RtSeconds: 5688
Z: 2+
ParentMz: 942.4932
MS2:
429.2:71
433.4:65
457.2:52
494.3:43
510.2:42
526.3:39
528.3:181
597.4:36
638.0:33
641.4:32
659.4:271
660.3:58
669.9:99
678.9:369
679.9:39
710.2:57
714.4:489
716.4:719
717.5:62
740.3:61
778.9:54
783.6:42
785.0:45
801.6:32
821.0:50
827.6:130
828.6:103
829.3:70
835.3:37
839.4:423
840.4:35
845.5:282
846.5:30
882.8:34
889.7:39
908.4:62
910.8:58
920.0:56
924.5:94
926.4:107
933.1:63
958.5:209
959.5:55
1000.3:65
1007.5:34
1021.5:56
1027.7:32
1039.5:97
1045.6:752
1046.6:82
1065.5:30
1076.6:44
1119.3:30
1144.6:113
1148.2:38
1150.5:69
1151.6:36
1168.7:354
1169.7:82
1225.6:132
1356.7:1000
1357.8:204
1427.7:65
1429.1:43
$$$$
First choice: VDIEAPDVSLEGPEGK(+229.16) - 99%
Modifications: a TMT 6/10/11-plex tag on K16
Chemical formula: C79[13C]4H135N18[15N]O30
Intensity explained: 83%
Cleavages seen: 9 of 15
Order taken from the database: V1-I3, P6-D7, P13-K16
Peak labels:
ion	m/z
y4	659.4
y5 +G	716.4
y6 +E	845.5
y7 +L	958.5
y8 +S	1045.6
y9 +V	1144.6
y11 +PD	1356.7
y11^2	678.9
y12 +A	1427.7
y12^2	714.4
y13^2 +E	778.9
b4	457.2
b5 +A	528.3
b7 +PD	740.3
b8 +V	839.4
b9 +S	926.4
b10 +L	1039.5
b11 +E	1168.7
b12 +G	1225.6
y4-H2O	641.4
y11-H2O^2	669.9
b5-H2O	510.2
b9-H2O	908.4
b10-H2O	1021.5
b11-H2O	1150.5
a4	429.2
a6	597.4
y4 13C	660.3
y5 13C	717.5
b8 13C	840.4
y6 13C	846.5
y7 13C	959.5
y8 13C	1046.6
b11-H2O 13C	1151.6
b11 13C	1169.7
y11 13C	1357.8

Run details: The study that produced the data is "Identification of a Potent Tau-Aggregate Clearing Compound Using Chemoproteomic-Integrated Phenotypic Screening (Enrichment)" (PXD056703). Species sampled: Homo sapiens. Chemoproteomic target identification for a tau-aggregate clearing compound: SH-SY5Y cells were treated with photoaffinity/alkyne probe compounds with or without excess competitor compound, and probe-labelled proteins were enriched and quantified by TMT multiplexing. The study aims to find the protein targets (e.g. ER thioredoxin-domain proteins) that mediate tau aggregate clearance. Sample details: strain: SH-SY5Y; material: cell lysate; extract: streptavidin enrichment of probe-labelled proteins. Proteins were cut into peptides with trypsin. MS/MS on Orbitrap Fusion Lumos, fragmentation by CID. Fragments were measured at unit resolution, so match them within 0.5 m/z.